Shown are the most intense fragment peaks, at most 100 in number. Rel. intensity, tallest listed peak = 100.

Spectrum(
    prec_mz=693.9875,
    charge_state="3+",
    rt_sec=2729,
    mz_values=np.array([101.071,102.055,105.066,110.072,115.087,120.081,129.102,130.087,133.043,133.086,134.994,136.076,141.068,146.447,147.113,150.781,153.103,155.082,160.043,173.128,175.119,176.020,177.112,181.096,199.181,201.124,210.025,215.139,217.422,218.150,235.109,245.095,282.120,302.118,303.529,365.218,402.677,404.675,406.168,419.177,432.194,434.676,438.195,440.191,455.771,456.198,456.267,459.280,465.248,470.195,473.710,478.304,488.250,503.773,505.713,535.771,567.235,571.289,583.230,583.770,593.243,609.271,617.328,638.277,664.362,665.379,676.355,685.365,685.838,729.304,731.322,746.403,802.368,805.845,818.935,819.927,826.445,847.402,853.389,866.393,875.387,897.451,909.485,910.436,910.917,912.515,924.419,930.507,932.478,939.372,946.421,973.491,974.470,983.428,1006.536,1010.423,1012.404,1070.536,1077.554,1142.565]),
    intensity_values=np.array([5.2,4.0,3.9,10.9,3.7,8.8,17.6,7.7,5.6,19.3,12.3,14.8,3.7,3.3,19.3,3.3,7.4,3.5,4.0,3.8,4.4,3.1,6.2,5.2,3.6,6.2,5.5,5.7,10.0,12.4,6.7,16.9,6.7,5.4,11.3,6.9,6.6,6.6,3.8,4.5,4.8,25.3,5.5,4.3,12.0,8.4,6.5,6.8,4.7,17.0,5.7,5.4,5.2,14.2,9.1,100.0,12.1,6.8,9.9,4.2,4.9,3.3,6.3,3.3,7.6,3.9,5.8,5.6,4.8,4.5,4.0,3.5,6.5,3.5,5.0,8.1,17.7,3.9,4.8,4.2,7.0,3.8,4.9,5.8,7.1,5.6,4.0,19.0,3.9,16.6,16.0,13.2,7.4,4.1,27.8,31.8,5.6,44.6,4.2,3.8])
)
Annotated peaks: 147.113: y1 +K, 218.150: y2 +A, 365.218: y3 +F, 478.304: y4 +L, 826.445: y7 +GYQ, 973.491: y8 +M[Oxidation], 1070.536: y9 +P, 535.771: y9++, 571.289: y10++ +A, 282.120: b3 +SGH, 567.235: b6 +PGM, 406.168: b8++ +PM[Oxidation], 434.676: b9++ +G, 470.195: b10++ +A, 1010.423: b11 +A, 505.713: b11++, 129.102: y1-H2O, 130.087: y1-NH3, 201.124: y2-NH3, 909.485: y8-CH4SO, 1006.536: y9-CH4SO, 503.773: y9-CH4SO++, 875.387: b10-CH4SO, 946.421: b11-CH4SO, 155.082: internal-PG, 245.095: internal-PM[Oxidation], 302.118: internal-PM[Oxidation]G, 593.243: internal-PM[Oxidation]GYQ, 101.071: imm(Q), 110.072: imm(H), 120.081: imm(F), 136.076: imm(Y)
Matches:
1) SGHPGMPM[Oxidation]GAAPM[Oxidation]GYQLFAK (80%)
2) SGHPGM[Oxidation]PMGAAPM[Oxidation]GYQLFAK (20%)
The fragments leave the site open.
Observed mass: 2078.941 Da

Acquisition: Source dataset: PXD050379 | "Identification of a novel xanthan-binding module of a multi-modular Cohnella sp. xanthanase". Organism of origin: Cohnella sp. The sample: strain: 56 VKM B-36720; genome: JAZDQE000000000; material: culture supernatant (secretome); extract: in-gel tryptic digest. Proteolysis: trypsin. The spectra come from Q Exactive HF, and fragmentation was by HCD.